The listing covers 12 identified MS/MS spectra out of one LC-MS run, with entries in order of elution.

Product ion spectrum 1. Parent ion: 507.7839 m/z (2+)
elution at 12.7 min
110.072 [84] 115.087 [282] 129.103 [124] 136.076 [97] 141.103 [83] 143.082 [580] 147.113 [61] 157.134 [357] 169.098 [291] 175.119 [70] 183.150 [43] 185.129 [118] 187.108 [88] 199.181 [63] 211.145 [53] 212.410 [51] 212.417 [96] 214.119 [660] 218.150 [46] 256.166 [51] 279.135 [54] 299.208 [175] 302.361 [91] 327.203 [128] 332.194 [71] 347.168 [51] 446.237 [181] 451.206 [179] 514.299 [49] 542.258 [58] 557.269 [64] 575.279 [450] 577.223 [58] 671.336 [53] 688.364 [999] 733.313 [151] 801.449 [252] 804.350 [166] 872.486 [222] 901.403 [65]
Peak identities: 147.113 y1, 218.150 y2, 332.194 y3, 446.237 y4, 575.279 y5, 688.364 y6, 801.449 y7, 872.486 y8, 143.082 b2, 214.119 b3, 327.203 b4, 129.103 y1-H2O, 557.269 y5-H2O, 279.135 y5-H2O(2+), 671.336 y6-NH3, 115.087 a2, 299.208 a4, 157.134 internal AI-CO, 185.129 internal AI, 256.166 internal AAI
First choice: AAAIIENNAK
Confidence: very strong
Competing matches: none
Explained intensity: 72% | Bond coverage: 8 of 9

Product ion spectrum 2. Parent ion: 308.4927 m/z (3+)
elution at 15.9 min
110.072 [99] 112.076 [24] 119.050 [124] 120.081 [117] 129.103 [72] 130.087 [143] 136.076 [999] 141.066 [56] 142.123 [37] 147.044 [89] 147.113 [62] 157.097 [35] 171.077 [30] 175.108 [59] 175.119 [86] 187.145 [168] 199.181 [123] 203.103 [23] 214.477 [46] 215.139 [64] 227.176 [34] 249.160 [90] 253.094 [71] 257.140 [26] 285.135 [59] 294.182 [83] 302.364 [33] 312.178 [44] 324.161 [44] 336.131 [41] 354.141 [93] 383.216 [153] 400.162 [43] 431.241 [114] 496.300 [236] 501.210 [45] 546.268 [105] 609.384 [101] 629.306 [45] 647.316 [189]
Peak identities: 147.113 y1, 294.182 y2, 431.241 y3, 546.268 y4, 647.316 y5, 324.161 y5(2+), 129.103 y1-H2O, 130.087 y1-NH3, 629.306 y5-H2O, 249.160 a2, 187.145 internal LT-CO, 215.139 internal LT, 253.094 internal DH, 257.140 internal HF-CO, 285.135 internal HF, 336.131 internal TDH-H2O, 354.141 internal TDH, 400.162 internal DHF, 501.210 internal TDHF, 110.072 imm H, 120.081 imm F, 136.076 imm Y
First choice: YLTDHFK
Confidence: very strong
Competing matches: none
Explained intensity: 68% | Bond coverage: 5 of 6

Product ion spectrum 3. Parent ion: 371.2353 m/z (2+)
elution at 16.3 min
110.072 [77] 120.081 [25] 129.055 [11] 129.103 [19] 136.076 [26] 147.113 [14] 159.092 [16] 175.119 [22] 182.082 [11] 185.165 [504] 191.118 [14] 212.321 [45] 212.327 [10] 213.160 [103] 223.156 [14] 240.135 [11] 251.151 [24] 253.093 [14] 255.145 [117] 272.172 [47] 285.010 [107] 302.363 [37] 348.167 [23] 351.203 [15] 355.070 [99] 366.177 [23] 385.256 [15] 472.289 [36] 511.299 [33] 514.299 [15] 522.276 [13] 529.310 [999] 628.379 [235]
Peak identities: 175.119 y1, 272.172 y2, 385.256 y3, 472.289 y4, 529.310 y5, 628.379 y6, 213.160 b2, 255.145 y2-NH3, 511.299 y5-H2O, 185.165 a2
First choice: IVGSLPR
Confidence: very strong
Competing matches: none
Explained intensity: 76% | Bond coverage: 6 of 6

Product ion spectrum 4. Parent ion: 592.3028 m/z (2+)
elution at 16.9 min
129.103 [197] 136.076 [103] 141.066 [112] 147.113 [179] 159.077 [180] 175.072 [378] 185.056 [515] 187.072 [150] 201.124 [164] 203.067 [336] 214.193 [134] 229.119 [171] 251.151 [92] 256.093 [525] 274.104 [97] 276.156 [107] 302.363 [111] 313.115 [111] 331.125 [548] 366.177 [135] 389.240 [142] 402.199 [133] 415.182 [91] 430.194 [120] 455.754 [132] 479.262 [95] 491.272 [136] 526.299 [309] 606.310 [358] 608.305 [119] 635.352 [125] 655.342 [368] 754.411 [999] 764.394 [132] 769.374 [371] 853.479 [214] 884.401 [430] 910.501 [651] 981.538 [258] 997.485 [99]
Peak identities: 147.113 y1, 276.156 y2, 389.240 y3, 526.299 y4, 655.342 y5, 754.411 y6, 853.479 y7, 910.501 y8, 455.754 y8(2+), 981.538 y9, 491.272 y9(2+), 203.067 b2, 274.104 b3, 331.125 b4, 430.194 b5, 129.103 y1-H2O, 185.056 b2-H2O, 256.093 b3-H2O, 313.115 b4-H2O, 175.072 a2, 402.199 a5, 141.066 internal SA-H2O, 159.077 internal SA, 201.124 internal VE-CO, 229.119 internal VE, 251.151 internal HL, 366.177 internal VEH, 479.262 internal VEHL
First choice: DSAGVVEHLEK
Confidence: very strong
Competing matches: none
Explained intensity: 77% | Bond coverage: 9 of 10

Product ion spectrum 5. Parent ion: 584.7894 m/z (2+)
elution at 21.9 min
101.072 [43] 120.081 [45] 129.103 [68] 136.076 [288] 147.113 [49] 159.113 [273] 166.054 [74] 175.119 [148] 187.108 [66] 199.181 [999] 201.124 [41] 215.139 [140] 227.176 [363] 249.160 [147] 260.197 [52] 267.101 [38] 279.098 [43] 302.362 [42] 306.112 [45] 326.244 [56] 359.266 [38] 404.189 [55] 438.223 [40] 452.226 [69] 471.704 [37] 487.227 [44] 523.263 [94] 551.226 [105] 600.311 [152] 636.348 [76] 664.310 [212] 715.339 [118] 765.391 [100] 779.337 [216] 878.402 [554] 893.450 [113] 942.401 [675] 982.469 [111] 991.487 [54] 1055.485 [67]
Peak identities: 175.119 y1, 404.189 y3, 551.226 y4, 664.310 y5, 779.337 y6, 942.401 y7, 471.704 y7(2+), 1055.485 y8, 227.176 b2, 765.391 b6, 487.227 y4-CH4SO, 600.311 y5-CH4SO, 715.339 y6-CH4SO, 878.402 y7-CH4SO, 991.487 y8-CH4SO, 199.181 a2, 279.098 internal YD, 136.076 imm Y
First choice: IIYDIM[+15.9949]NDR
Confidence: very strong
Competing matches: none
Explained intensity: 71% | Bond coverage: 7 of 8

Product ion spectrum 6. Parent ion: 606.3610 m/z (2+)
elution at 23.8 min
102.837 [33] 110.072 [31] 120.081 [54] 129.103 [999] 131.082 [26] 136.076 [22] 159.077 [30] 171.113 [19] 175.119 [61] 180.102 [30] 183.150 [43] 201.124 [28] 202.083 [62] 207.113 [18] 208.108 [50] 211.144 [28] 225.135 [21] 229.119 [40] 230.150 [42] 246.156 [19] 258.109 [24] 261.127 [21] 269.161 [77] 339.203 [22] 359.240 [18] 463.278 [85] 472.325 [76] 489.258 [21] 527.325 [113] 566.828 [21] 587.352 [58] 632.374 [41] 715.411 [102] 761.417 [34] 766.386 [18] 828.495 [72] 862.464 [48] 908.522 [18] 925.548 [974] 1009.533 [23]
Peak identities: 175.119 y1, 246.156 y2, 359.240 y3, 472.325 y4, 587.352 y5, 715.411 y6, 828.495 y7, 925.548 y8, 463.278 y8(2+), 527.325 y9(2+), 159.077 b2, 908.522 y8-NH3, 269.161 b3-H2O, 131.082 a2, 183.150 internal PL-CO, 201.124 internal DL-CO, 211.144 internal PL, 229.119 internal DL, 230.150 internal TK, 339.203 internal PLQ
First choice: GTKPLQDLIAR
Confidence: very strong
Competing matches: none
Explained intensity: 55% | Bond coverage: 9 of 10

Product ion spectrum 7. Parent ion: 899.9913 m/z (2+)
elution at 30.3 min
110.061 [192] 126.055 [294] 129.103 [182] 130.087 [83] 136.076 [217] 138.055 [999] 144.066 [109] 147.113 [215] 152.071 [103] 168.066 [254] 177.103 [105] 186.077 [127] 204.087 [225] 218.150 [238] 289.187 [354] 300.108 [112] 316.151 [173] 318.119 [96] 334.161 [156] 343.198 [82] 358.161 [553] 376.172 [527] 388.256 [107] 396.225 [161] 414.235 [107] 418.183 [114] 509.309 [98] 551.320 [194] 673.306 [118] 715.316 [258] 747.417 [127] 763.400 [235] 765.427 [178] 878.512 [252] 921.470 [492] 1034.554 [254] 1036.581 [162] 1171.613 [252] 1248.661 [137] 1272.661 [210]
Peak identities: 147.113 y1, 218.150 y2, 289.187 y3, 388.256 y4, 551.320 y5, 763.400 y7, 921.470 y9, 1034.554 y10, 1171.613 y11, 1272.661 y12, 343.198 b4, 414.235 b5, 765.427 b8, 878.512 b9, 1036.581 b11, 1248.661 b13, 129.103 y1-H2O, 130.087 y1-NH3, 396.225 b5-H2O, 509.309 b6-H2O, 747.417 b8-H2O, 136.076 imm Y
First choice: ATIGALTHIGTPDYVAAK
Confidence: very strong
Competing matches: none
Explained intensity: 49% | Bond coverage: 12 of 17

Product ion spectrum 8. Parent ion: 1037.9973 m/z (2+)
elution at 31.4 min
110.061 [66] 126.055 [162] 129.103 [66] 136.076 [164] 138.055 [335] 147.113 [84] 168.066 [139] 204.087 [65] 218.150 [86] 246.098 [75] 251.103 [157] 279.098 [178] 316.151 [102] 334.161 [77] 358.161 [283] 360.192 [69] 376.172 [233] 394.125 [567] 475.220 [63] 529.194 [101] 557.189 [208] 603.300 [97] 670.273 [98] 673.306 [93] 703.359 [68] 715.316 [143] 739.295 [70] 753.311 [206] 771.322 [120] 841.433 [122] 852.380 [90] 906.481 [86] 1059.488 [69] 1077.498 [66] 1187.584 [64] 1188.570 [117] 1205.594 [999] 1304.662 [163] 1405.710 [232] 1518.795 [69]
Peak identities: 147.113 y1, 218.150 y2, 906.481 y7, 1205.594 y10, 1304.662 y11, 1405.710 y12, 703.359 y12(2+), 1518.795 y13, 841.433 y14(2+), 279.098 b2, 394.125 b3, 557.189 b4, 670.273 b5, 771.322 b6, 129.103 y1-H2O, 1187.584 y10-H2O, 1188.570 y10-NH3, 753.311 b6-H2O, 852.380 b7-H2O, 251.103 a2, 529.194 a4, 136.076 imm Y
First choice: DYDYLTVPSDRFEQQAK
Confidence: very strong
Competing matches: none
Explained intensity: 65% | Bond coverage: 9 of 16

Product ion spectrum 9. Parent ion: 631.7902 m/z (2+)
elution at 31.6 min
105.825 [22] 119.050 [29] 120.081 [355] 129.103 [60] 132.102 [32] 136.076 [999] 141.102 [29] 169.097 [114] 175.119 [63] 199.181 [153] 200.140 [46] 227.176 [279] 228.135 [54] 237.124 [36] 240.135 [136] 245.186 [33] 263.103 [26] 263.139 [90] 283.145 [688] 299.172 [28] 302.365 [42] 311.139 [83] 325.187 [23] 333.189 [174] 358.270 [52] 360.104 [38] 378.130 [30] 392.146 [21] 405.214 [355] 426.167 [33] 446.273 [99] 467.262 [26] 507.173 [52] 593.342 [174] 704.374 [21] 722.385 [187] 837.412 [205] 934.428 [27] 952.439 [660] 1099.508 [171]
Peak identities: 175.119 y1, 333.189 y3, 446.273 y4, 593.342 y5, 722.385 y6, 837.412 y7, 952.439 y8, 1099.508 y9, 311.139 b2, 426.167 b3, 704.374 y6-H2O, 934.428 y8-H2O, 283.145 a2, 263.103 internal FD, 360.104 internal DDE, 378.130 internal FDD, 392.146 internal DEF, 507.173 internal FDDE, 120.081 imm F, 136.076 imm Y
First choice: YFDDEFIGTR
Confidence: very strong
Competing matches: none
Explained intensity: 71% | Bond coverage: 8 of 9

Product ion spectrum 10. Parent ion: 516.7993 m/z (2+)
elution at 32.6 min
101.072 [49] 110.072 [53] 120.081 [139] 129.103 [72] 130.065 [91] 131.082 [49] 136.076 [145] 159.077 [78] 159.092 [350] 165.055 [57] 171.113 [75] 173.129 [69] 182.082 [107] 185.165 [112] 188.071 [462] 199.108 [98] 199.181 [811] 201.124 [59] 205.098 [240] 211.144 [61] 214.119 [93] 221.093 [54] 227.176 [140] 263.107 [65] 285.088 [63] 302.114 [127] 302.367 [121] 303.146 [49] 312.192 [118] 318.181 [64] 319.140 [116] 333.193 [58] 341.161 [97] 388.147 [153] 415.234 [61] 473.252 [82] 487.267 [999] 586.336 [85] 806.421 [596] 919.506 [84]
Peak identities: 333.193 y2, 487.267 y4, 586.336 y5, 806.421 y7, 919.506 y8, 227.176 b2, 129.103 y1-H2O, 199.181 a2, 171.113 internal IG, 221.093 internal GY, 341.161 internal PGW, 136.076 imm Y, 159.092 imm W
First choice: IIGYVPGWK
Confidence: very strong
Competing matches: none
Explained intensity: 56% | Bond coverage: 5 of 8

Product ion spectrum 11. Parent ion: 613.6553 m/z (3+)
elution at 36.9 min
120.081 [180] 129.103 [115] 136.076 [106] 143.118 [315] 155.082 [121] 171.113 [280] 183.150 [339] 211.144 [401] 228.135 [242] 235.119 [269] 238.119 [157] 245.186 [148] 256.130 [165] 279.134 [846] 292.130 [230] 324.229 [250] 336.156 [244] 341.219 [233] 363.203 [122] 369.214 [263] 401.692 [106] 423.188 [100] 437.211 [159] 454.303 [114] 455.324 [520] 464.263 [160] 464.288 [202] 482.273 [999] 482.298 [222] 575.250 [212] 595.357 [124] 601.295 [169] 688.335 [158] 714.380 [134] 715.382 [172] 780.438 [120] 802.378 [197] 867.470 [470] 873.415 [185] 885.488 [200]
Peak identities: 482.273 y4, 595.357 y5, 780.438 y7, 867.470 y8, 171.113 b2, 575.250 b6, 688.335 b7, 802.378 b8, 873.415 b9, 129.103 y1-H2O, 464.263 y4-H2O, 143.118 a2
First choice: LGAM[+15.9949]DAINAVSNAIPHTK
Confidence: very strong
Competing matches: none
Explained intensity: 34% | Bond coverage: 9 of 17

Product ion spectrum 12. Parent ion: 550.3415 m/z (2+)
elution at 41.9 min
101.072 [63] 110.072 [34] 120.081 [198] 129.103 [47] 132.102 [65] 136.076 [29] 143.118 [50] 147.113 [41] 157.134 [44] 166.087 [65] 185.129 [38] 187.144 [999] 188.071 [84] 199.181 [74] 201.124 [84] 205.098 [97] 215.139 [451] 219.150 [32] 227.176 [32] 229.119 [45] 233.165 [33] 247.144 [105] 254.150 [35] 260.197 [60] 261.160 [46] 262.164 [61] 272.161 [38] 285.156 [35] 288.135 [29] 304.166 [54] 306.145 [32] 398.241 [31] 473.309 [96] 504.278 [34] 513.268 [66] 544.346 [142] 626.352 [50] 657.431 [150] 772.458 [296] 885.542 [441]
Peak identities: 147.113 y1, 260.197 y2, 473.309 y5, 544.346 y6, 657.431 y7, 772.458 y8, 885.542 y9, 215.139 b2, 129.103 y1-H2O, 187.144 a2, 157.134 internal LA-CO, 185.129 internal LA, 199.181 internal LL-CO, 201.124 internal LD-CO, 227.176 internal LL, 229.119 internal LD, 285.156 internal AGGV
First choice: TLLDLAGGVIK
Confidence: very strong
Competing matches: none
Explained intensity: 70% | Bond coverage: 7 of 10

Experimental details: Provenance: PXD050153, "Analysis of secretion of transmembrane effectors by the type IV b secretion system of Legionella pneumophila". Derived from Legionella pneumophila. Enzyme used for proteolysis: trypsin. Which instrument and fragmentation? Q Exactive and HCD.